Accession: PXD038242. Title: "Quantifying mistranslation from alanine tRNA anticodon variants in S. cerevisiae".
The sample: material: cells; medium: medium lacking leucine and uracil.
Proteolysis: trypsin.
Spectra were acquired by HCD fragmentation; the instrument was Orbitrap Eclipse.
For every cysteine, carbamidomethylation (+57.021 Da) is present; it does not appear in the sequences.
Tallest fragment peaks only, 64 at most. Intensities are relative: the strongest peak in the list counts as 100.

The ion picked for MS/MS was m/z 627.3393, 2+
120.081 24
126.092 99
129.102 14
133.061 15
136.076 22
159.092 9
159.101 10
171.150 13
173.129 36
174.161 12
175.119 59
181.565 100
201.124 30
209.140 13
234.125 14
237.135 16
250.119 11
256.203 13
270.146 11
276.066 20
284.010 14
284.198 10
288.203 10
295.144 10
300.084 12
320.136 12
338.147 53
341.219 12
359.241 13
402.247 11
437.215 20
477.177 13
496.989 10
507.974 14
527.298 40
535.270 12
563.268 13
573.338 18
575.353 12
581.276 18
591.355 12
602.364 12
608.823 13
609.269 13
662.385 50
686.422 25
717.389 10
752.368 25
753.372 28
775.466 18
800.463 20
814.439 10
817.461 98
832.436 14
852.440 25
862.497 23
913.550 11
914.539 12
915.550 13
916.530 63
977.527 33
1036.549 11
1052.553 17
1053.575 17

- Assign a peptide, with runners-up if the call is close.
  AEHVMLVDLAR, probability 99%

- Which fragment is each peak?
  175.119 → y(1)
359.241 → y(3)
573.338 → y(5)
686.422 → y(6)
817.461 → y(7)
916.530 → y(8)
527.298 → y(9)^2
338.147 → b(3)
437.215 → b(4)
320.136 → b(3)-18
Probable second peptide in the scan: DCDSLSSLVTR [z=2] - b(2) 276.066, y(5) 575.353, y(6) 662.385, y(7) 775.466, y(8) 862.497, y(9) 977.527